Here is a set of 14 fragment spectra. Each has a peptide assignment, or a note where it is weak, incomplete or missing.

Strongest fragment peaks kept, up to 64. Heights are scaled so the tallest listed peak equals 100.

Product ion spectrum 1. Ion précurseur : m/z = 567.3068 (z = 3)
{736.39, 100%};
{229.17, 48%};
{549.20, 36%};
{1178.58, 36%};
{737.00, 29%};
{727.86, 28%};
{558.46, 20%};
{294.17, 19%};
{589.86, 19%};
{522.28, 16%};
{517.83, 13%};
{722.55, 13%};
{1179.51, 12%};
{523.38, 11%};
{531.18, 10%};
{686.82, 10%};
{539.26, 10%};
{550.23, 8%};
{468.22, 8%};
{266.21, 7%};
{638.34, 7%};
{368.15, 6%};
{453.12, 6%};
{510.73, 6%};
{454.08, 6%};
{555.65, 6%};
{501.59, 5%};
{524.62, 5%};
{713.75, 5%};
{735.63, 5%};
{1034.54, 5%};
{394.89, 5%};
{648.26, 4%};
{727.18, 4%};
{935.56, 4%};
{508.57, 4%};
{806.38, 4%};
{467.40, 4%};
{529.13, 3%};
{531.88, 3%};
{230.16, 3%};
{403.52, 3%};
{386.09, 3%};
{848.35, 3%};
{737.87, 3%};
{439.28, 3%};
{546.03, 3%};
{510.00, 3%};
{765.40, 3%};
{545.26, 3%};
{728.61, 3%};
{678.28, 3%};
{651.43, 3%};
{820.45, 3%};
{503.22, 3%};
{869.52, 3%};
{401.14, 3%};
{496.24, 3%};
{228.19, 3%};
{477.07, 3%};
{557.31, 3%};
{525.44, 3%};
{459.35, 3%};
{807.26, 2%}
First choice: (+229.16)-SLFASAENEPPVPL
Probability correct: 0.99
From protein: Carbonic anhydrase 3 (Ca3, P14141)
Ion assignments: y2 229.17, y5 522.28, y6 651.43, y7 765.40, b4 648.26, b6 806.38, b7 935.56, b7++ 468.22, b9 1178.58, b9++ 589.86, b10++ 638.34, b11++ 686.82, b12++ 736.39, a3 549.20, b12-H2O++ or b12-NH3++ 727.86, b9 13C 1179.51

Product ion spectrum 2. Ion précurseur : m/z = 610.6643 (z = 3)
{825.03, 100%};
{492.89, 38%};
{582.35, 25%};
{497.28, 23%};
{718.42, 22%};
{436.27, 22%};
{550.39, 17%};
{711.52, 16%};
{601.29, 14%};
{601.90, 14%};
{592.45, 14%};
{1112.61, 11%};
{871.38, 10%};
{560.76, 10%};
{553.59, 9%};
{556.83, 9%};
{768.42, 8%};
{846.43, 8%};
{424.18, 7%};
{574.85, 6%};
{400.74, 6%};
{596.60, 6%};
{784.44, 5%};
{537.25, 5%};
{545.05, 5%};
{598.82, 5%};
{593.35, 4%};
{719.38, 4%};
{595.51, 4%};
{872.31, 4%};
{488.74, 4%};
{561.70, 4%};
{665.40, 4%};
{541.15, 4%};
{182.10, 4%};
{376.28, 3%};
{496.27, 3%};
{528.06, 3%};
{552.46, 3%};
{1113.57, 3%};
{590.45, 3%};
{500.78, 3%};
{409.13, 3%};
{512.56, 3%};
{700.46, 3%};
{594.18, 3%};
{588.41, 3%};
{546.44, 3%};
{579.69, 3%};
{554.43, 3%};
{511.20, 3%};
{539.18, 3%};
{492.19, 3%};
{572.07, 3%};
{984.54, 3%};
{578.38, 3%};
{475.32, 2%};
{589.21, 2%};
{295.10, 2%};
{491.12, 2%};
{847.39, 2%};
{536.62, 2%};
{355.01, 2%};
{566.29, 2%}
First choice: (+229.16)-SPQEEALQPLVNLY
Probability correct: 0.90
From protein: Rho guanine nucleotide exchange factor 2 (Arhgef2, Q5FVC2)
Ion assignments: y1 182.10, y2 295.10, y3 409.13, y6 718.42, y7 846.43, b6 871.38, b6++ 436.27, b7 984.54, b7++ 492.89, b8 1112.61, b8++ 556.83, b11++ 711.52, b12++ 768.42, b13++ 825.03, y6 13C 719.38, y7 13C 847.39, b6 13C 872.31, b8 13C 1113.57

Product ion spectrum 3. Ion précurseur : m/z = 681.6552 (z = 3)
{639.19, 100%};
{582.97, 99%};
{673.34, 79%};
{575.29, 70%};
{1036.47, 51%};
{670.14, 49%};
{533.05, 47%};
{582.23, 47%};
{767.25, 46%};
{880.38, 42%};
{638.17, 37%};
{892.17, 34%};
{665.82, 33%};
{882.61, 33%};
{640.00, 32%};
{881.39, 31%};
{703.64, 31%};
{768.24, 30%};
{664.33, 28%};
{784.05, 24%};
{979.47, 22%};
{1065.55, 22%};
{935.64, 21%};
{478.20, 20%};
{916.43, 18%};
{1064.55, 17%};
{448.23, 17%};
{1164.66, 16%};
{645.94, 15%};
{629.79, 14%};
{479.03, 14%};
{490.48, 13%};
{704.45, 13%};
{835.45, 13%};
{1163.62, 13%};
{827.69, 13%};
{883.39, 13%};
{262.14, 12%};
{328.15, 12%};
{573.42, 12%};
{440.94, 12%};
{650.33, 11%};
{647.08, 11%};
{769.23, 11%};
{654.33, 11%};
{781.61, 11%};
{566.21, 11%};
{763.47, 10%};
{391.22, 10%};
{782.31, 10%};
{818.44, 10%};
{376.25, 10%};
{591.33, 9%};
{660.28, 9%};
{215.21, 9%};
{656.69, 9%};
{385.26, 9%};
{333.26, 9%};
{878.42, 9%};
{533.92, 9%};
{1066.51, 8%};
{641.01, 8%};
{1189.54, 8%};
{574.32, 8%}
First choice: (+229.16)-TLM(+15.99)TADGEVLEC(+57.02)SESR
Probability correct: 0.99
From protein: L-gulonolactone oxidase (Gulo, P10867)
Ion assignments: y2 262.14, y3 391.22, y4 478.20, y5 638.17, y6 767.25, y7 880.38, y8 979.47, y8++ 490.48, b3 591.33, b5 763.47, b6 878.42, b8 1064.55, b8++ 533.05, b9 1163.62, b9++ 582.23, b10++ 639.19, b11++ 703.64, b10-H2O++ 629.79, b14-H2O++ 882.61, a4 664.33, b9-H2O++ or b3-H2O 573.42, y6 13C 768.24

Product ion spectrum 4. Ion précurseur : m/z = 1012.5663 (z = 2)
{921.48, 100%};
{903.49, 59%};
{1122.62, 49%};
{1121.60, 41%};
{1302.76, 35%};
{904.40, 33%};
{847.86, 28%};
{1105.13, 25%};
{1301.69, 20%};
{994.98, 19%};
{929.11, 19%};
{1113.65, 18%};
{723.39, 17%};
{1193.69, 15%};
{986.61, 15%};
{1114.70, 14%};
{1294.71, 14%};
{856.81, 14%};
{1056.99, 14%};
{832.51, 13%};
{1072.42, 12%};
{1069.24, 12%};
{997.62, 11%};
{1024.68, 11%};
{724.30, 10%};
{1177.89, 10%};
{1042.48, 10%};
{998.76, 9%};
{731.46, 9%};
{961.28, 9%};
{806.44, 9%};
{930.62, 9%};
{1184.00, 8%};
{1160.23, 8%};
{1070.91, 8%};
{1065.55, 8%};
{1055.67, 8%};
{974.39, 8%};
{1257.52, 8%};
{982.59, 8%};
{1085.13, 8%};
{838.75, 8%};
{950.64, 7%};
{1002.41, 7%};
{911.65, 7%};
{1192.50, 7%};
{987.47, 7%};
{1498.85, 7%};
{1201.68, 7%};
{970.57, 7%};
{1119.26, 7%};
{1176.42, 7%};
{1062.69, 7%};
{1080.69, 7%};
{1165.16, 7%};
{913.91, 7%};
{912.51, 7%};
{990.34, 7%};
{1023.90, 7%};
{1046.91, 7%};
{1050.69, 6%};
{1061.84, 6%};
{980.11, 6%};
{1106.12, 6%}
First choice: (+229.16)-LM(+15.99)ITGAAPISTPVLTFF
Probability correct: 0.55
Ion assignments: y6 723.39, y9 1024.68, y10 1121.60, b6 832.51, b7 903.49, b9 1113.65, b11 1301.69, y7-H2O 806.44, b8-H2O 982.59, y6 13C 724.30, b7 13C 904.40, b9 13C 1114.70

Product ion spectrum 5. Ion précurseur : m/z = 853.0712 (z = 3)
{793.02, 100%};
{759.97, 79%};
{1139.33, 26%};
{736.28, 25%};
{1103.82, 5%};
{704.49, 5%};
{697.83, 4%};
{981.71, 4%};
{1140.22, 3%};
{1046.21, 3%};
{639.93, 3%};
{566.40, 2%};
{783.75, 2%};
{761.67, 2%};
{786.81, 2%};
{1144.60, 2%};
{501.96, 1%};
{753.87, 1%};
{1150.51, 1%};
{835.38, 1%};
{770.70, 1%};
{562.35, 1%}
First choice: (+229.16)-GGPPFAFVEFEDPRDAEDAVY
Probability correct: 0.90
From protein: Serine/arginine-rich splicing factor 1 (Srsf1, A0A8I6GMR8)
Ion assignments: y10 1150.51, b9++ 566.40, b10++ 639.93, b11++ 704.49, b16++ 981.71, b17++ 1046.21, b18++ 1103.82, b18+++ 736.28, b19++ 1139.33

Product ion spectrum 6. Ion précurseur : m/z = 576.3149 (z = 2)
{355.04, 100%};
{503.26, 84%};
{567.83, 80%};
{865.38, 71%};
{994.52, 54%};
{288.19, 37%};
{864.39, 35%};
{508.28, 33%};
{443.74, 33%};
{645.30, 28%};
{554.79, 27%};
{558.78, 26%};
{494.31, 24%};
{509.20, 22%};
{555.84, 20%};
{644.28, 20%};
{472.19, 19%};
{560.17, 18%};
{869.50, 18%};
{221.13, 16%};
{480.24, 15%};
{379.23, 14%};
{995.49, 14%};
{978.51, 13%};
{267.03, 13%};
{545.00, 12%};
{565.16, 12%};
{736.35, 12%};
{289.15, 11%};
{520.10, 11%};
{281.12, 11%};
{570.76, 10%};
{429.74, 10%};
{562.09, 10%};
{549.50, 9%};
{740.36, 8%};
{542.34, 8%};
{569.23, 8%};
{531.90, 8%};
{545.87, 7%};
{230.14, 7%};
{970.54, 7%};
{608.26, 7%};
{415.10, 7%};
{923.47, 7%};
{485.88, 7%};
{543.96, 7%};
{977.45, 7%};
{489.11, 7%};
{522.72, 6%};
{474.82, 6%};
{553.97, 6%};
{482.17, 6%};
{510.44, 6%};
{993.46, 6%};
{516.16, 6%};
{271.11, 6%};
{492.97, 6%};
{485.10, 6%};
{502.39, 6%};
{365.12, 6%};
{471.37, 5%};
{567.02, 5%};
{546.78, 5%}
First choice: (+229.16)-YDVQELR
Probability correct: 0.85
From protein: Annexin A4 (Anxa4, P55260)
Ion assignments: y2 288.19, y5 644.28, b2 508.28, b5 864.39, b6 977.45, y2-NH3 271.11, a1 365.12, a2 480.24

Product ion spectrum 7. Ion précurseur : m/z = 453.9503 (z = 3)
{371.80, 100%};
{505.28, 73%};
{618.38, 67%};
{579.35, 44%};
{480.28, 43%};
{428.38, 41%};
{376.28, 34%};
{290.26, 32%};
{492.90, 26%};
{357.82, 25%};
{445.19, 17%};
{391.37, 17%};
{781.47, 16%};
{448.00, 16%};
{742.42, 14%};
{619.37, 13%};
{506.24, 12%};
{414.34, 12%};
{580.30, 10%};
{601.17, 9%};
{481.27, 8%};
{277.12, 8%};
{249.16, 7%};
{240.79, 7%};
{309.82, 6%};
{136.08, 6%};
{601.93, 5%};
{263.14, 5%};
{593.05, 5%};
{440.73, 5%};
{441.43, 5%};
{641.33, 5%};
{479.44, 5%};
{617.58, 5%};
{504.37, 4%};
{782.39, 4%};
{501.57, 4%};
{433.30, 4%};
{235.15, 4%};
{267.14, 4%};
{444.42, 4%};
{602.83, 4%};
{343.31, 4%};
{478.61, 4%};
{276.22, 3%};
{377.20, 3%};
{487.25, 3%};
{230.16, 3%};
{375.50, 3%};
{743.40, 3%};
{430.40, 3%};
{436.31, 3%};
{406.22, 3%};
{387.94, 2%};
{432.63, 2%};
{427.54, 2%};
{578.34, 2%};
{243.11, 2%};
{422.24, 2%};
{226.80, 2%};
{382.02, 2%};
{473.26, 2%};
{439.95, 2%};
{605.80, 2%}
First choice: (+229.16)-LHVYLEK(+229.16)
Probability correct: 0.99
Ion assignments: y1 376.28, y2 505.28, y3 618.38, y4 781.47, y4++ 391.37, y5++ 440.73, b1 343.31, b2 480.28, b3 579.35, b3++ 290.26, b4 742.42, b4++ 371.80, b5++ 428.38, b6++ 492.90, y2-H2O 487.25, precursor-H2O+++ 448.00, Imm-Y 136.08, y1 13C 377.20, b2 13C 481.27, y2 13C 506.24, b3 13C 580.30, y3 13C 619.37, b4 13C 743.40, y4 13C 782.39

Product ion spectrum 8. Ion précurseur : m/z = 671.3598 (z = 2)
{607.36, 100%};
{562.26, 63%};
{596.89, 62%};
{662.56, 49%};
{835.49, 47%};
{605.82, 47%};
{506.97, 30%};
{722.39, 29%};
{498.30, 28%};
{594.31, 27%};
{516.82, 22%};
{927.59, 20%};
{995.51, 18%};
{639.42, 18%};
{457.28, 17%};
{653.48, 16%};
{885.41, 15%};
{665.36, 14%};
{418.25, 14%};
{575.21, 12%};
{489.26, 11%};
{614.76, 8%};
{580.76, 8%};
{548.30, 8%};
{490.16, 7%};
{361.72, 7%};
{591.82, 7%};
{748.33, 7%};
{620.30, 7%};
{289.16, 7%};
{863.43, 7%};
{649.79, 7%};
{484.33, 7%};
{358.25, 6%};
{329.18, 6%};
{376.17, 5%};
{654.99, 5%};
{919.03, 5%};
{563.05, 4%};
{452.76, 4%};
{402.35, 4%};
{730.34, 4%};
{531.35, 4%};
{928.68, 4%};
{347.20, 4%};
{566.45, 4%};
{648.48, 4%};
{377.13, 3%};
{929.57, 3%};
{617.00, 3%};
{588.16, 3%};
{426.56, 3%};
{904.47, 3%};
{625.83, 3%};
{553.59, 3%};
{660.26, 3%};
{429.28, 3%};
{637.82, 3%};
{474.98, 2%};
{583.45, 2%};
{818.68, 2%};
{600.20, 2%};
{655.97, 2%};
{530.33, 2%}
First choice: (+229.16)-GAVHQLC(+57.02)QSL
Probability correct: 0.99
From protein: Dihydropteridine reductase (Qdpr, P11348)
Ion assignments: y3 347.20, y5 620.30, y6 748.33, y7 885.41, b2 358.25, b3 457.28, b4 594.31, b5 722.39, b6 835.49, b6++ 418.25, b7 995.51, b7++ 498.30, b8++ 562.26, b9++ 605.82, y3-H2O 329.18, y6-H2O 730.34, a3 429.28, y4-H2O or b7-H2O++ 489.26, precursor-H2O++ 662.56

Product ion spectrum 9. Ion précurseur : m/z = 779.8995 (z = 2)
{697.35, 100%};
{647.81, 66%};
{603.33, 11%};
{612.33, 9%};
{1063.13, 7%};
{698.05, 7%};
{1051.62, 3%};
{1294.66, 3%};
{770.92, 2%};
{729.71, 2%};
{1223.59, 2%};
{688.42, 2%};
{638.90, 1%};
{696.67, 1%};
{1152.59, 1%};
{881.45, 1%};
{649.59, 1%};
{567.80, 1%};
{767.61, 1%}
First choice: (+229.16)-ANSTDYGLTAAVF
Probability correct: 0.90
From protein: Retinaldehyde dehydrogenase 3 (Aldh1a3, Q8K4D8)
Ion assignments: b4 603.33, b6 881.45, b8 1051.62, b9 1152.59, b10 1223.59, b11 1294.66, precursor-H2O++ 770.92

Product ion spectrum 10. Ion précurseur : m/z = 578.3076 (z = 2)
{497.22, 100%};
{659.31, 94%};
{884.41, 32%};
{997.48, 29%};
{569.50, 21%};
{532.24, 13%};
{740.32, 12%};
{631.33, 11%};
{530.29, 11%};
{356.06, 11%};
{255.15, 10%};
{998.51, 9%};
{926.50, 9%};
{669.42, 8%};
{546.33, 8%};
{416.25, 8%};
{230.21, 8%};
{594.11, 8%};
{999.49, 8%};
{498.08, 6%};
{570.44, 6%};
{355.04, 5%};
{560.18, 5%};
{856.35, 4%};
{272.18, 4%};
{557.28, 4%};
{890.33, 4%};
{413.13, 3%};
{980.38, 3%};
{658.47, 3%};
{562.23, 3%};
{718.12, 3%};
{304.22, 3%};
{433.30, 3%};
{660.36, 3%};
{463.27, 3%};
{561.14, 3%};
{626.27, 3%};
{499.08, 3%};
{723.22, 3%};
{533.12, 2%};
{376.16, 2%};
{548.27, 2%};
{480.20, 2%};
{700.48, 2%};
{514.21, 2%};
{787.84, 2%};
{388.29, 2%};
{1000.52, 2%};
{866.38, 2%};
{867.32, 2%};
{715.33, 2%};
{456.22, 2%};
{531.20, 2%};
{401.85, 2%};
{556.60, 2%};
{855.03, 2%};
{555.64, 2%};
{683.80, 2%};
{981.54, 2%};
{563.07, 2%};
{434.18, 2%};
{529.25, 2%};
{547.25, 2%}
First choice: (+229.16)-WNEPQPR
Probability correct: 0.98
From protein: Nipsnap homolog 1 (Nipsnap1, A0A8I6ALY8)
Ion assignments: y2 272.18, y4 497.22, y5 626.27, y6 740.32, b1 416.25, b2 530.29, b3 659.31, b5 884.41, y2-NH3 255.15, y4-NH3 480.20, y6-NH3 723.22, b5-H2O 866.38, a1 388.29, a3 631.33, precursor-H2O++ 569.50, y4 13C 498.08, b2 13C 531.20, b3 13C 660.36

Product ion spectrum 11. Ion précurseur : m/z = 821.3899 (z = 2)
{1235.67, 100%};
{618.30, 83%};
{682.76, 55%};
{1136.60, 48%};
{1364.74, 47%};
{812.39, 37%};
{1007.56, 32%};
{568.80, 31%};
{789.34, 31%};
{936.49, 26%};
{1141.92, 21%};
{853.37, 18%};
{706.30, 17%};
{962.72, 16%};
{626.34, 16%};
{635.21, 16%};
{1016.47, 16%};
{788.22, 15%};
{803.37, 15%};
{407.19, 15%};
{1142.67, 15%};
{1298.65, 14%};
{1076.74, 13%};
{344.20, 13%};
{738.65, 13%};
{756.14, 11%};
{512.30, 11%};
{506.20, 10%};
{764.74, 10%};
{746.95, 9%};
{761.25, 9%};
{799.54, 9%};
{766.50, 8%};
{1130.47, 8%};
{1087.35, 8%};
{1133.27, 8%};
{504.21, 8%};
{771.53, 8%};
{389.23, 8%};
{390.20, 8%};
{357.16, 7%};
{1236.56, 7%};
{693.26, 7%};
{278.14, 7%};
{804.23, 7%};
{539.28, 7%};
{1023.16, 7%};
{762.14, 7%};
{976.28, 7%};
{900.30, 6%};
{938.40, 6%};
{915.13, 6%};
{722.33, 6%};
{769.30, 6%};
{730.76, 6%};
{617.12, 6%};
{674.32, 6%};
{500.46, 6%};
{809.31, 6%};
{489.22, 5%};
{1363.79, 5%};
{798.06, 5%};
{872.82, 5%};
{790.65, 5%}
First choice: (+229.16)-NPANYFAEVEQM
Probability correct: 0.99
From protein: Catalase (Cat, P04762)
Ion assignments: y2 278.14, y3 407.19, y4 506.20, y5 635.21, y6 706.30, y7 853.37, y8 1016.47, y9 1130.47, y11 1298.65, b1 344.20, b3 512.30, b4 626.34, b5 789.34, b6 936.49, b7 1007.56, b8 1136.60, b9 1235.67, b10 1364.74, y3-H2O 389.23, y4-NH3 489.22, y5-NH3 618.30, b5-H2O 771.53, precursor-H2O++ 812.39, b9 13C 1236.56

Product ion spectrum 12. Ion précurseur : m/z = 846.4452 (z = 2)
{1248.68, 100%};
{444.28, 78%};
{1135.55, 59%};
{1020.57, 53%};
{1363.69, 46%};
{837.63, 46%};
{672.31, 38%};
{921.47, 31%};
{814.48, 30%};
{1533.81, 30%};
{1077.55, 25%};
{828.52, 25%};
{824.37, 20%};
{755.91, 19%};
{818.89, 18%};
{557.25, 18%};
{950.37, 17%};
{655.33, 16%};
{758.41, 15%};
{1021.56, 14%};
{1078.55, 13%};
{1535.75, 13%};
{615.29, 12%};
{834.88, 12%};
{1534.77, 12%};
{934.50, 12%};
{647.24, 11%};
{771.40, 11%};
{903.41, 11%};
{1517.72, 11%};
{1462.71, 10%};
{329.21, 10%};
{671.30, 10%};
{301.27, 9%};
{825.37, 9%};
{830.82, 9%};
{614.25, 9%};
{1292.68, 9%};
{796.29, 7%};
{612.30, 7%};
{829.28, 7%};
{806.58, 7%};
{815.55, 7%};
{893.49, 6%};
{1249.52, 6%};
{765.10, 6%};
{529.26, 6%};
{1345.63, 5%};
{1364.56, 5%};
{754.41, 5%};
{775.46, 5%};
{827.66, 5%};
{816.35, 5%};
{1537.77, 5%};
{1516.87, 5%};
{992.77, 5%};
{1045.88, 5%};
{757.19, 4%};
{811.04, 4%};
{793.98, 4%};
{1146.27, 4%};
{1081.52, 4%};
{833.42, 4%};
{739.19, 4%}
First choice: (+229.16)-VDLGGSYVGPTQNR
Probability correct: 0.99
From protein: Amine oxidase [flavin-containing] B (Maob, P19643)
Ion assignments: y5 615.29, y6 672.31, y7 771.40, y8 934.50, y9 1021.56, y10 1078.55, y11 1135.55, y12 1248.68, y13 1363.69, b1 329.21, b2 444.28, b3 557.25, b4 614.25, b5 671.30, b6 758.41, b7 921.47, b8 1020.57, b9 1077.55, b13 1517.72, y6-NH3 655.33, y7-NH3 754.41, y13-H2O 1345.63, b7-H2O 903.41, a1 301.27, a3 529.26, a7 893.49, precursor-H2O++ 837.63, y12 13C 1249.52, y13 13C 1364.56

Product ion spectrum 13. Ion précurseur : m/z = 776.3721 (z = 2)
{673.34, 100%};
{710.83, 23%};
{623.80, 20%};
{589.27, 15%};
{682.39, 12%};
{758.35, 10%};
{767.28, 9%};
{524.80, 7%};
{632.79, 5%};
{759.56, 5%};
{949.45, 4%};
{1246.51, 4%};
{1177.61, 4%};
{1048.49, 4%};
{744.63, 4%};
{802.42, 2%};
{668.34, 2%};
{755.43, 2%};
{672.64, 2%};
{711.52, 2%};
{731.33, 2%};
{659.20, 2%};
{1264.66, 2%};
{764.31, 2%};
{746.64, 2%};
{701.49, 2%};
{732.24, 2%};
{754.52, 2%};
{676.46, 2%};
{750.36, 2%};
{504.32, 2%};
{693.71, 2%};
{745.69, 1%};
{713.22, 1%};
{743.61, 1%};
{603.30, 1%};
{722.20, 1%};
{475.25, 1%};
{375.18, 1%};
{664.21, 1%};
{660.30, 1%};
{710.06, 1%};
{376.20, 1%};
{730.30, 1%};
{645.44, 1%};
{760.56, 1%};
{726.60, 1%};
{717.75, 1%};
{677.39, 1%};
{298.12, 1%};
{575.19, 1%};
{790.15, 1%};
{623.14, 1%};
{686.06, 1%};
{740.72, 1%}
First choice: (+229.16)-GEDEAAM(+15.99)VESVGL
Probability correct: 0.90
From protein: Bifunctional UDP-N-acetylglucosamine 2-epimerase/N-acetylmannosamine kinase (Gne, O35826)
Ion assignments: b6 802.42, b7 949.45, b8 1048.49, b9 1177.61, b10-H2O 1246.51, precursor-H2O++ 767.28

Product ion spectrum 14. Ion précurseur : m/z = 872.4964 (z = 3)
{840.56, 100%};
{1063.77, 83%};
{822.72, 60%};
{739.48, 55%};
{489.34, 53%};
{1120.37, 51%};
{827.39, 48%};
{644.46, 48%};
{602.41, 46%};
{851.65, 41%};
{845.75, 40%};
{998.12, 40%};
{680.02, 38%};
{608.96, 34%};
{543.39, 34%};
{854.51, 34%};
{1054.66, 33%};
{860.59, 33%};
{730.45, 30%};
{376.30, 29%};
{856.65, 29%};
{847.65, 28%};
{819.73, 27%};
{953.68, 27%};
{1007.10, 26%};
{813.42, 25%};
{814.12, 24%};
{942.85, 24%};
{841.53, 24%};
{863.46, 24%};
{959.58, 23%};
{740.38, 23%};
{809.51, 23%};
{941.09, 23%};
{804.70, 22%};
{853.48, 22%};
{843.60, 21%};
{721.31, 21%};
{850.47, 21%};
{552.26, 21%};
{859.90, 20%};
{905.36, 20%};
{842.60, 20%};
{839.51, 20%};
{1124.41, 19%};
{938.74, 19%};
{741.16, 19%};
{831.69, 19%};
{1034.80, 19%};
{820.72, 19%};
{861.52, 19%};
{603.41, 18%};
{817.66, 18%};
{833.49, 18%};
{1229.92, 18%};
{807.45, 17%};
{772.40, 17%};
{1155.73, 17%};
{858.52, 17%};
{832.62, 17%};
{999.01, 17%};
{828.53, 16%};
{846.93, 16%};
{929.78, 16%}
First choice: (+229.16)-HC(+57.02)LTFASGLAATTTITHLLK(+229.16) as its M+1 isotope
Probability correct: 0.99
From protein: Cystathionine gamma-lyase (Cth, A0A0G2K3C5)
Ion assignments: y1 376.30, y2 489.34, y3 602.41, y4 739.48, y5 840.56, y6 953.68, y7 1054.66, y8 1155.73, b6 959.58, b8++ 552.26, b9++ 608.96, b10++ 644.46, b11++ 680.02, b12++ 730.45, b14++ 831.69, b16++ 938.74, b17++ 1007.10, b18++ 1063.77, b19++ 1120.37, b12-H2O++ 721.31, b17-H2O++ 998.12, y3 13C 603.41, y4 13C 740.38, y5 13C 841.53

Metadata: The sample is from Rattus norvegicus. Sample conditions: strain: Han Wistar (RjHan:WI); time: 12 weeks on diet; diet: CDAA and CSAA animals mixed in one TMT plex. Protein digestion was performed with trypsin. Instrument used: Orbitrap Fusion Lumos. Fragmentation used: CID. Low-resolution MS/MS; allow 0.5 m/z on fragment masses.